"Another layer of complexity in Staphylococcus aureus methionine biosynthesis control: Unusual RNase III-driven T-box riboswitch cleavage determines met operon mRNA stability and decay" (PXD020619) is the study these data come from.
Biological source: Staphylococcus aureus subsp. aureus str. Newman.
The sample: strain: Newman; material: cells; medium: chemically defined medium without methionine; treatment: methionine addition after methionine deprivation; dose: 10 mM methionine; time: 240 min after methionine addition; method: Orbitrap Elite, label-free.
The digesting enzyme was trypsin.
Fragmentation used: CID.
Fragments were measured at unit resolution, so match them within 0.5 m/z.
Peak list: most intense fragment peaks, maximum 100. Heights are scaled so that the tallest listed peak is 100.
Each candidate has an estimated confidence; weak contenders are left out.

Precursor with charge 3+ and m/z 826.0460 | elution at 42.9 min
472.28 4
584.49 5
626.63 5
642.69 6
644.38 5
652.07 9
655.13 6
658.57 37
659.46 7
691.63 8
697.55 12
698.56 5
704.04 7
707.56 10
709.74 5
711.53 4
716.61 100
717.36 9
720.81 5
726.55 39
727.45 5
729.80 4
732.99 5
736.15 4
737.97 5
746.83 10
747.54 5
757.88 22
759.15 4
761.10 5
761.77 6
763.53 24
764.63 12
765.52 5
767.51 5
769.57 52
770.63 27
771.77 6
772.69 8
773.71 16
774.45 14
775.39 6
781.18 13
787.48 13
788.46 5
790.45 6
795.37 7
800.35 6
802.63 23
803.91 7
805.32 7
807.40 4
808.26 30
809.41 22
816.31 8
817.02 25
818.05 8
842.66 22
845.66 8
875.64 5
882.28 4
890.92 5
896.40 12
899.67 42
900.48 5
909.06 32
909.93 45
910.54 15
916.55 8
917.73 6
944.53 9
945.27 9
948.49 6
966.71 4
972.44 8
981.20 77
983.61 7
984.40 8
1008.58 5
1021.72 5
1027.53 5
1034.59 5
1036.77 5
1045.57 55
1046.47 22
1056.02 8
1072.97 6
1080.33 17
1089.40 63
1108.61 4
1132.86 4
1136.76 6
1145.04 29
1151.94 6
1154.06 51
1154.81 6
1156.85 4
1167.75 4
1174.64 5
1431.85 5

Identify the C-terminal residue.
R, arginine.

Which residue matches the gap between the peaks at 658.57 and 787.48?
The gap amounts to 128.91; the matching residue is glutamate (E) at residue mass 129.04.

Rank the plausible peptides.
AVESEYNHDERTEEEPSVLSR, 99%

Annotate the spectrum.
652.07 [y11++] | 658.57 [y6] | 659.46 [y6 isotope] | 697.55 [y17+++] | 707.56 [b12-H2O++ or y12-H2O++] | 716.61 [y12++ or b12++] | 726.55 [y18+++] | 769.57 [y19+++ or y7-H2O] | 781.18 [b13++] | 787.48 [y7] | 788.46 [y7 isotope] | 802.63 [y20+++] | 842.66 [y14++] | 845.66 [b14++] | 899.67 [y15++] | 909.93 [b15++] | 916.55 [y8] | 917.73 [y8 isotope] | 981.20 [y16++] | 1080.33 [y18-H2O++] | 1089.40 [y18++] | 1174.64 [b10]

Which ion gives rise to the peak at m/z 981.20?
The peak at m/z 981.20 is y16++: the last 16 residues (YNHDERTEEEPSVLSR), charge 2+.

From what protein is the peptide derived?
Uncharacterized protein (NWMN_0969, A0A0H3KFQ4), residues 218 to 238.

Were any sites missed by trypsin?
1 (after R11).